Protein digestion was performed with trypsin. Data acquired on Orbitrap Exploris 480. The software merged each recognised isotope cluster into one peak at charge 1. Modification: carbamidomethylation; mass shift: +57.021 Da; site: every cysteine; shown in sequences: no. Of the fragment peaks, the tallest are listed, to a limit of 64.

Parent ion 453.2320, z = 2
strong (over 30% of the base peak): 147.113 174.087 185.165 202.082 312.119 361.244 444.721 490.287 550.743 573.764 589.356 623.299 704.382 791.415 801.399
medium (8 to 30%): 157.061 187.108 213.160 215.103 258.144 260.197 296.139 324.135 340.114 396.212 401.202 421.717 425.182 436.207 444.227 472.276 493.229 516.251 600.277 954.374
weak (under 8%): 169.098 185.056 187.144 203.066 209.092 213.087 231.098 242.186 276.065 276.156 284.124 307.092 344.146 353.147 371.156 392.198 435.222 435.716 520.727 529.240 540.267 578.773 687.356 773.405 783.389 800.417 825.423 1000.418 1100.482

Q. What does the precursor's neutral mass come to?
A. Applying (m/z − 1.00728) × 2 yields 904.449 Da.

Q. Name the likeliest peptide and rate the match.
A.
1) NSN[Deamidated]VETLK (confidence 99%)

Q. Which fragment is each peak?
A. 490.29 is y(4), 704.38 is y(6), 147.11 is y(1), 791.42 is y(7), 174.09 is a(2), 589.36 is y(5), 361.24 is y(3), 202.08 is b(2), 444.72 is precursor-NH3^2, 260.20 is y(2), 472.28 is y(4)-H2O, 444.23 is precursor-H2O^2, 187.11 is int N[Deamidated]V-CO, 396.21 is y(7)^2, 215.10 is int N[Deamidated]V, 213.09 is int ET-H2O, 185.06 is b(2)-NH3, 773.41 is y(7)-H2O, 687.36 is y(6)-NH3, 344.15 is int N[Deamidated]VE, 231.10 is int ET, 242.19 is y(2)-H2O, 203.07 is int SN[Deamidated]

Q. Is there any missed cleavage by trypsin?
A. It has none.

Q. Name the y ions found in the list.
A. y1, y2, y3, y4, y5, y6 and y7.

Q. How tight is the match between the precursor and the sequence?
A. The computed m/z is 453.2324; the error is therefore -0.8 ppm.

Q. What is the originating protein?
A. DNA repair protein RAD50 (RAD50, Q92878), residues 494 to 501.